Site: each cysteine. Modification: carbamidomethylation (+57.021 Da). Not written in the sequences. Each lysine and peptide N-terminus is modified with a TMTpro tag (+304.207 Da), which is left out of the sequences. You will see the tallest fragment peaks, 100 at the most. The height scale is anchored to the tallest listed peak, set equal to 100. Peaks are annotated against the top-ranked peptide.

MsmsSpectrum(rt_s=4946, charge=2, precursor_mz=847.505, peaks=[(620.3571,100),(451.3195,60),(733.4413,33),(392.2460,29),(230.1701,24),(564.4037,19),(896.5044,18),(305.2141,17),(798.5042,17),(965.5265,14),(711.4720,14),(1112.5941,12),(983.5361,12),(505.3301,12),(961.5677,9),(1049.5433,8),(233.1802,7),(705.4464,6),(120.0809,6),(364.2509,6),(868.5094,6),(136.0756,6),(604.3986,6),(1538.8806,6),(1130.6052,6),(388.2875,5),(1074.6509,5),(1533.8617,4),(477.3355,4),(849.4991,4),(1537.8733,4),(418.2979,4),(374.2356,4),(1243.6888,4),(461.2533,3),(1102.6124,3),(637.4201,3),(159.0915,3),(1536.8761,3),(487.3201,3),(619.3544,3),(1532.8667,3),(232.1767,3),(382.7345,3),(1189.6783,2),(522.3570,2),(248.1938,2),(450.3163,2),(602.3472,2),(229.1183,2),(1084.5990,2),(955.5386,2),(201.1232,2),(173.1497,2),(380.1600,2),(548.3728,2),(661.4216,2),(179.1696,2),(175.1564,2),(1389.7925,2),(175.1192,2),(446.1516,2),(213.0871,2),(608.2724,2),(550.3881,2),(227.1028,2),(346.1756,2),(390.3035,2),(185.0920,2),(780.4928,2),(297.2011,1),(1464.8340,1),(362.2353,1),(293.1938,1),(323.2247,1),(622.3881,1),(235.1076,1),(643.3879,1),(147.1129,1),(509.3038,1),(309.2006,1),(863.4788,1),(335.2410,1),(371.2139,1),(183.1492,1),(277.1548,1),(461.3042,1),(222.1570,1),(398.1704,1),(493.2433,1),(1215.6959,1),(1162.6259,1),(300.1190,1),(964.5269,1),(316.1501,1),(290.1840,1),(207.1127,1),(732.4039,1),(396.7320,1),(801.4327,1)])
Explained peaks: 451.3195 = y1; 564.4037 = y2; 711.4720 = y3; 798.5042 = y4; 961.5677 = y5; 1074.6509 = y6; 1189.6783 = y7; 392.2460 = b1; 505.3301 = b2; 620.3571 = b3; 733.4413 = b4; 896.5044 = b5; 983.5361 = b6; 1130.6052 = b7; 1243.6888 = b8; 780.4928 = y4-H2O; 487.3201 = b2-H2O; 602.3472 = b3-H2O; 965.5265 = b6-H2O; 1112.5941 = b7-H2O; 364.2509 = a1; 477.3355 = a2; 705.4464 = a4; 868.5094 = a5; 955.5386 = a6; 1102.6124 = a7; 1215.6959 = a8; 201.1232 = internal LD-CO; 207.1127 = internal SF-CO; 229.1183 = internal LD; 235.1076 = internal SF; 277.1548 = internal IY; 380.1600 = internal YSF-H2O; 398.1704 = internal YSF; 120.0809 = imm(F); 136.0756 = imm(Y); 305.2141 = intact tag
Top hit: SLDIYSFIK - 0.99
PTMs: only the fixed ones | Molecular formula: C68[13C]14H130N12[15N]4O21 | Monoisotopic mass: 1692.9948 Da | Intensity explained: 73% | Bonds covered: 8 of 8 | Source protein: Translation initiation factor eIF2B subunit gamma (Eif2b3, P70541) | Species: Rattus norvegicus | Order taken from the database: none

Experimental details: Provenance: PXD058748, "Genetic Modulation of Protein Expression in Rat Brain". Taxon: Rattus norvegicus. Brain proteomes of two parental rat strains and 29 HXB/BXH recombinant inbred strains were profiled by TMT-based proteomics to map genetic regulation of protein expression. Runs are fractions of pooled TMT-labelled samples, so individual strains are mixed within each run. Digest: trypsin. Instrument: Orbitrap Fusion; fragmentation: HCD.